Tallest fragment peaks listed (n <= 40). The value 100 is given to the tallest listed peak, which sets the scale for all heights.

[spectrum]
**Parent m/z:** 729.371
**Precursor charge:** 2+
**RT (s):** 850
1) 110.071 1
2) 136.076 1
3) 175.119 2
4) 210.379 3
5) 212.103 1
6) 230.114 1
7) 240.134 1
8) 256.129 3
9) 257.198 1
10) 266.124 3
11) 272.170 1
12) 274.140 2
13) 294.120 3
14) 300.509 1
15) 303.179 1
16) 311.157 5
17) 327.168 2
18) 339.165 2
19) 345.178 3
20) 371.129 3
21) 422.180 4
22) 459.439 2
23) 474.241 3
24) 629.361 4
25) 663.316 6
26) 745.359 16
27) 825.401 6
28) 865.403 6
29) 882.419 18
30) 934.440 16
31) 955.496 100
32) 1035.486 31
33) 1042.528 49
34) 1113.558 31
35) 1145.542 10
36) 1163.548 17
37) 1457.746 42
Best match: SSVAASPLGGEQAAGR
Confidence: probable, 90%
Modified residues: none | Formula: C59H100N20O23 | Calculated mass: 1456.7270 Da | Matched intensity: 53% | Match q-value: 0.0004 | From protein: Uncharacterized protein (CHLRE_05g242858v5, A0A2K3DSE3) | Residues: 762-777 | Protein's organism: Chlamydomonas reinhardtii | Precursor neutral mass: 1456.727 Da
Peaks accounted for:
- y1, 175.119
- int. AAS-H2O, 212.103
- int. AAS, 230.114
- b3-H2O, 256.129
- b3, 274.140
- y3, 303.179
- b4-H2O, 327.168
- b4, 345.178
- y8, 745.359
- y10, 955.496
- y11, 1042.528
- y12, 1113.558

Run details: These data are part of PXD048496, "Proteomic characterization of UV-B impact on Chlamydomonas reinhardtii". The sample derives from Chlamydomonas reinhardtii. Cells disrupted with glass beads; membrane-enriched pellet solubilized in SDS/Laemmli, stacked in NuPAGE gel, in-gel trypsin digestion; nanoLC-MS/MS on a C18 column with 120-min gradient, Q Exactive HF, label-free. Sample conditions: material: cells, membrane-enriched pellet; treatment: control (UV-B blocked); time: 16 h; medium: High Salt Medium. Proteins were cut into peptides with trypsin. Tandem mass spectra were obtained on Q Exactive HF.